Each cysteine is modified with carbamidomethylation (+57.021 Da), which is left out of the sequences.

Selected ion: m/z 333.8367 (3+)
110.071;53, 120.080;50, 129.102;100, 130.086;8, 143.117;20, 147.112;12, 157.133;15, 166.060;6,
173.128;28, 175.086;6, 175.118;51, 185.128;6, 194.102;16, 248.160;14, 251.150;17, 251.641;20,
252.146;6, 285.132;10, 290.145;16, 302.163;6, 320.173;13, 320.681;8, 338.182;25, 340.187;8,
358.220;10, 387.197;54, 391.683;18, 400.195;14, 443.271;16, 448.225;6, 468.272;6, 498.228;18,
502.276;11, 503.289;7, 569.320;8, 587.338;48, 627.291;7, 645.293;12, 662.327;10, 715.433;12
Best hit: SLHFQPDR
Probability: 0.99
Formula: C44H66N14O13
Calculated monoisotopic mass: 998.4934 Da
Explained intensity: 53%
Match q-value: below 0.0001
Protein: Scavenger receptor class B member 1 (SCARB1, Q60417)
Residues: 118-125
Protein's organism: Cricetulus griseus
Neutral mass: 998.488 Da
Order not fixed by the main ion series: S1-L2, F4-Q5
Fragment ions: 110.07: immonium H, 120.08: immonium F, 173.13: a2+, 175.12: y1+, 194.10: y3++, 251.15: internal LH, 285.13: internal HF, 290.15: y2+, 320.17: b3-H2O+, 338.18: b3+, 387.20: y3+, 391.68: y6-NH3++, 400.20: y6++, 448.23: y7-NH3++, 498.23: y4-NH3+, 645.29: y5-NH3+, 662.33: y5+

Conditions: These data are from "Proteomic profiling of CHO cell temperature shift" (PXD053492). The sample is from Cricetulus griseus. Conditions of this sample: strain: CHO-K1 (monoclonal antibody producing); material: cells; medium: SFM-II; treatment: temperature shift to 31 °C. The enzyme used for digestion was trypsin. Spectra were acquired by HCD fragmentation; the instrument was Orbitrap Eclipse.